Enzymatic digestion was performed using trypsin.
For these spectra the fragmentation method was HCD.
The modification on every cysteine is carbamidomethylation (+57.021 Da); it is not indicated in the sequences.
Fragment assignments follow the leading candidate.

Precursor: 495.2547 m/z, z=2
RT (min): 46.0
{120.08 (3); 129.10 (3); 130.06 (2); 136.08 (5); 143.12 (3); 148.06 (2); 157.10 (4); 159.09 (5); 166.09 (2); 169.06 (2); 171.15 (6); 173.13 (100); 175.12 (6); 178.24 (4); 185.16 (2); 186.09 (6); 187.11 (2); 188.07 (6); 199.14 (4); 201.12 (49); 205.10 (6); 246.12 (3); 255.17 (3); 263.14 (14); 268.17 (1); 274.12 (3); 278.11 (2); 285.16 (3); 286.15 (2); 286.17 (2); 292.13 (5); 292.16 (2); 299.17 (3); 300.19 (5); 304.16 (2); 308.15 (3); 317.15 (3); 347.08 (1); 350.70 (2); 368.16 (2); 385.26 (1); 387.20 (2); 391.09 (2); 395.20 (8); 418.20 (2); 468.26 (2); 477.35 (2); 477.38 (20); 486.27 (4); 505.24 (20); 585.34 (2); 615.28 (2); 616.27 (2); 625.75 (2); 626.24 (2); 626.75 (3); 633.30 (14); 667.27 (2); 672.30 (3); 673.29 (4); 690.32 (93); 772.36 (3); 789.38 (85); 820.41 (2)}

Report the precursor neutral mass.
In daltons, 988.495, from (m/z − 1.00728) × 2.

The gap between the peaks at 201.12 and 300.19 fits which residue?
The gap amounts to 99.07; the matching residue is valine (V) at residue mass 99.07.

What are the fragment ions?
173.13 (a2), 690.32 (y6), 789.38 (y7), 201.12 (b2), 505.24 (y4), 633.30 (y5), 395.20 (y7++), 175.12 (y1), 186.09 (int GQ), 300.19 (b3), 157.10 (int VG), 673.29 (y6-NH3), 129.10 (int VG-CO), 317.15 (y5++), 285.16 (int VGQ), 772.36 (y7-NH3), 308.15 (y5-H2O++), 672.30 (y6-H2O), 616.27 (y5-NH3), 615.28 (y5-H2O), 286.15 (y2-H2O), 418.20 (y3), 304.16 (y2)

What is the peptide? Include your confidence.
1. SIVGQSNER	almost certain

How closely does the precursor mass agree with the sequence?
The computed m/z is 495.2542; the error is therefore +1.1 ppm.

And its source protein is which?
Segment polarity protein dishevelled homolog DVL-3 (DVL3, Q92997), residues 263 to 271 (not unique: other genes encoding it, 1).